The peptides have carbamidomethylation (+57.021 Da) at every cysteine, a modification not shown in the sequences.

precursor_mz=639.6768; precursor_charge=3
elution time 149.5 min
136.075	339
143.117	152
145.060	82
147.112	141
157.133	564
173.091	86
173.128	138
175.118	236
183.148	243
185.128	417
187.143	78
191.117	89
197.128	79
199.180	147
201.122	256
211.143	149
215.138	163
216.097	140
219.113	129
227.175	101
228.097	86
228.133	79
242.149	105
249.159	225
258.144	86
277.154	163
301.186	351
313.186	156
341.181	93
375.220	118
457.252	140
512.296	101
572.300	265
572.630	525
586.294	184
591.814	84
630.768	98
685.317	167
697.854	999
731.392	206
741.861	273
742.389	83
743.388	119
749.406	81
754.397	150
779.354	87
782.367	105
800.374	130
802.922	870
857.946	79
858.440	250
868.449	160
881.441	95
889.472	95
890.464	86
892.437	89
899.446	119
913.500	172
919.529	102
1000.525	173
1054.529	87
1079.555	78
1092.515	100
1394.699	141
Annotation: y1 (147.112) | a2 (157.133) | b2 (185.128) | internal GLA (242.149) | y2-H2O (258.144) | b3 (313.186) | internal PDK (341.181) | y3 (375.220) | y10++ (591.814) | y12++ (697.854) | y7 (731.392) | y13++ (754.397) | y14++ (802.922) | y15-H2O++ (857.946) | y15-NH3++ (858.440) | y8 (868.449) | y9 (1054.529) | y12 (1394.699)
Match: ALQPLPDKWHGLADVEK, probability 99%
Modified residues: none
Explained intensity: 40%
Bonds covered: 10 of 16
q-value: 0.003

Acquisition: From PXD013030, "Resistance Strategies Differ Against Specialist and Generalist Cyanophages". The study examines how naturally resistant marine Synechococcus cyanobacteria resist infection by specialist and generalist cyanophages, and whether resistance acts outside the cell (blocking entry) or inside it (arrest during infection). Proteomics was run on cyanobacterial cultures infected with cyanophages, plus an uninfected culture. Sample details: organism: Synechococcus; treatment: cyanophage infection. Enzymatic digestion was performed using trypsin. Acquisition: HCD on Q Exactive.